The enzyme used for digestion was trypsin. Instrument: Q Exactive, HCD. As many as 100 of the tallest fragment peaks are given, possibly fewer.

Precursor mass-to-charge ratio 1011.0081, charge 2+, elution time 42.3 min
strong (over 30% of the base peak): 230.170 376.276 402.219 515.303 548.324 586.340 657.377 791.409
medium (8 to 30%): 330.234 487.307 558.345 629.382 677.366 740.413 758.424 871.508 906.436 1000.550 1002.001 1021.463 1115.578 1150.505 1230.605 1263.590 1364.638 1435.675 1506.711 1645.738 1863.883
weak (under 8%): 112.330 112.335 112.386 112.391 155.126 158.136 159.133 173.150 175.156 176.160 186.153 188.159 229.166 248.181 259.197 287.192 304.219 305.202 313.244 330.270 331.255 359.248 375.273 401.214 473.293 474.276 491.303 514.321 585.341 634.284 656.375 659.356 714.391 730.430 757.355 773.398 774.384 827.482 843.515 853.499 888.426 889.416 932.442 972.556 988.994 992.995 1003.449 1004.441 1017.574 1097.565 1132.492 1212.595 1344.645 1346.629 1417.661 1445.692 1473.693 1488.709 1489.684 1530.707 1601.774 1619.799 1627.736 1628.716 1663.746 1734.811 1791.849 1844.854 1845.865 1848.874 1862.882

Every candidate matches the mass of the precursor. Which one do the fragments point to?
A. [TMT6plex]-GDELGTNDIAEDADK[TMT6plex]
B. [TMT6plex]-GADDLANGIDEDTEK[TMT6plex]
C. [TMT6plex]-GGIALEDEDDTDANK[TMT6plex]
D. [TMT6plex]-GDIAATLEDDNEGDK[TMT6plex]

D
Matched b and y ions per candidate: 10 for A, 4 for B, 4 for C and 28 for D.

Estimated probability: 99%
Ions assigned: 230.170 intact tag | 259.197 a1 | 287.192 b1 | 359.248 y1-NH3 | 376.276 y1 | 402.219 b2 | 473.293 y2-H2O | 474.276 y2-NH3 | 487.307 a3 | 491.303 y2 | 515.303 b3 | 548.324 y3 | 558.345 a4 | 586.340 b4 | 629.382 a5 | 657.377 b5 | 659.356 y4-H2O | 677.366 y4 | 730.430 a6 | 740.413 b6-H2O | 758.424 b6 | 773.398 y5-H2O | 774.384 y5-NH3 | 791.409 y5 | 843.515 a7 | 853.499 b7-H2O | 871.508 b7 | 888.426 y6-H2O | 889.416 y6-NH3 | 906.436 y6 | 972.556 a8 | 1000.550 b8 | 1002.001 precursor-H2O^2 | 1003.449 y7-H2O | 1004.441 y7-NH3 | 1021.463 y7 | 1097.565 b9-H2O | 1115.578 b9 | 1132.492 y8-H2O | 1150.505 y8 | 1212.595 b10-H2O | 1230.605 b10 | 1263.590 y9 | 1344.645 b11 | 1346.629 y10-H2O | 1364.638 y10 | 1417.661 y11-H2O | 1435.675 y11 | 1445.692 a12 | 1473.693 b12 | 1488.709 y12-H2O | 1489.684 y12-NH3 | 1506.711 y12 | 1530.707 b13 | 1601.774 y13-H2O | 1619.799 y13 | 1627.736 b14-H2O | 1628.716 b14-NH3 | 1645.738 b14 | 1734.811 y14